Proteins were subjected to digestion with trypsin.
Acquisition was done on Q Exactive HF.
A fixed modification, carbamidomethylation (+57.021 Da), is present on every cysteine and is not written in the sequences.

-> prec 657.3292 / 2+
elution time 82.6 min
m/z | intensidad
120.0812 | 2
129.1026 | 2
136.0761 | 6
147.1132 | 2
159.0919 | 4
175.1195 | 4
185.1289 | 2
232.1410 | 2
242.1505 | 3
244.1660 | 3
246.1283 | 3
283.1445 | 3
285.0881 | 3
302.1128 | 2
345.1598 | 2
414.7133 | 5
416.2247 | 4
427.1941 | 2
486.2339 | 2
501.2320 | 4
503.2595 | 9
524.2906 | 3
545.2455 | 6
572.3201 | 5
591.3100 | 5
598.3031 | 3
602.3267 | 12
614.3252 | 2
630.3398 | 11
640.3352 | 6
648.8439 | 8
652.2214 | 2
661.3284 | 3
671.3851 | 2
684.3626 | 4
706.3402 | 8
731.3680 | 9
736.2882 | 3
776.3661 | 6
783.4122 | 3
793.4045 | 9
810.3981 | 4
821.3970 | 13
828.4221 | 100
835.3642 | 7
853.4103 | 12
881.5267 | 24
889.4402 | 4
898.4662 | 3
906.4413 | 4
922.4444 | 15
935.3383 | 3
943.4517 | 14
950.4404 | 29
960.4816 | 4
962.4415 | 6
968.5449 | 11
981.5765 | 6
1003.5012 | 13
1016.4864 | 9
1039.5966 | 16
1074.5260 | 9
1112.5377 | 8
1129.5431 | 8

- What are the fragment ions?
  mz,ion
159.0919,Imm-W
175.1195,y1
185.1289,b2
232.1410,y2
414.7133,y8^2
416.2247,y4
486.2339,b4
503.2595,y5
602.3267,y6
731.3680,y7
828.4221,y8
943.4517,y9
1129.5431,y10

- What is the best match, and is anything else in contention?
  LAWDPEVSPSGR (0.99)
Likely interfering peptide: VRECLYEYFDSNDKK, 3+, precursor 655.97. Ions: y1 147.1132, y5 591.3100, y6 706.3402, b6 821.3970, y7 853.4103, b7 950.4404